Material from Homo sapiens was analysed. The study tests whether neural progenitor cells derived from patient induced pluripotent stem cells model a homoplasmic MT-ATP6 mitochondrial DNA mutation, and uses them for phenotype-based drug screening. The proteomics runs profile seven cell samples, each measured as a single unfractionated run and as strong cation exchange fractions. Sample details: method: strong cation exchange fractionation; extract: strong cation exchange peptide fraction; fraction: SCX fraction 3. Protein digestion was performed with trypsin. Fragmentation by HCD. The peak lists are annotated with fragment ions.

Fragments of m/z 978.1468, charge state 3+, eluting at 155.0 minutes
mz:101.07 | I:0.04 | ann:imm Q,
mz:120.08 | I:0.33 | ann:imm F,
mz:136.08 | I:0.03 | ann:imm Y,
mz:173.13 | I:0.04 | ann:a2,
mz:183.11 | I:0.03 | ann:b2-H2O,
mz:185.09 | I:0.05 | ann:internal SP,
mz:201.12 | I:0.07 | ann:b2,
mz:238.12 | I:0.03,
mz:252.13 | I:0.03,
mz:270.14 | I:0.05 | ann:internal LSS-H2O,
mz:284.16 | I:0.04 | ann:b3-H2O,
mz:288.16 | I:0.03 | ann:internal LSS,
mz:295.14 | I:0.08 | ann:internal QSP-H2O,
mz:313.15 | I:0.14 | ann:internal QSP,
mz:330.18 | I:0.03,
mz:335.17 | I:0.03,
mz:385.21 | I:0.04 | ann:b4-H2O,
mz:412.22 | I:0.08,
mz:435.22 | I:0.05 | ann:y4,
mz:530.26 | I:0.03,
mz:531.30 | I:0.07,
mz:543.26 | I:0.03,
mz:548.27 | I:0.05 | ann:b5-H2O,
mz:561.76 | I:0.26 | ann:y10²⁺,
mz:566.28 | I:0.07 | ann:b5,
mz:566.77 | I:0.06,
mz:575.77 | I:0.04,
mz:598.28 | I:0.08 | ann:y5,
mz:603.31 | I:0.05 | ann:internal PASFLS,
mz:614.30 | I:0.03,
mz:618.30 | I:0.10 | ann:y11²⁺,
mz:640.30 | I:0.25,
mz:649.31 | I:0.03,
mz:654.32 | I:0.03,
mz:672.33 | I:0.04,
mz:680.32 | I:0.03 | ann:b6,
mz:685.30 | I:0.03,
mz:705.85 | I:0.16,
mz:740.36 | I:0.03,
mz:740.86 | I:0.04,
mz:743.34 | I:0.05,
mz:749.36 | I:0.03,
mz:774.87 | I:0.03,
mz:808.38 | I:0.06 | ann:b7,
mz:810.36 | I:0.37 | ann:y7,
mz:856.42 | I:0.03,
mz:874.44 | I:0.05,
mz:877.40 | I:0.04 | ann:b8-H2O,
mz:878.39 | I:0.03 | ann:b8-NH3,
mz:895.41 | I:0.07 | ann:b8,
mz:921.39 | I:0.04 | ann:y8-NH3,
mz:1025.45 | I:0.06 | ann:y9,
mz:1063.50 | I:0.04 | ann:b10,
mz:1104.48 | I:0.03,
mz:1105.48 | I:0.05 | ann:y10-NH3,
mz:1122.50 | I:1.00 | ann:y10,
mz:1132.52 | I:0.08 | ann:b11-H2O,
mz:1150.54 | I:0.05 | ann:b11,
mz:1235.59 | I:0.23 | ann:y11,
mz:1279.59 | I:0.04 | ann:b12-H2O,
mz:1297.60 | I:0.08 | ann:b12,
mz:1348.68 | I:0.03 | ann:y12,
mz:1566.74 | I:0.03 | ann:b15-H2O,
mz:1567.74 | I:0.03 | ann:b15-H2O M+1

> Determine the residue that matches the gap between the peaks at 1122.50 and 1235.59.
The gap equals 113.09 and corresponds to leucine or isoleucine (L/I), which has a residue mass of 113.08.

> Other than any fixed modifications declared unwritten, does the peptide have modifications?
No modification to report.

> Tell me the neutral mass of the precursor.
That works out to 2931.419 Da: (m/z − 1.00728) × 3.

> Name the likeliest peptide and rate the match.
  VTTTYNQSPASFLSSILPSQPDYNSSK | firm

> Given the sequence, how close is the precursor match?
By calculation the m/z is 978.1452, which means an error of +1.6 ppm.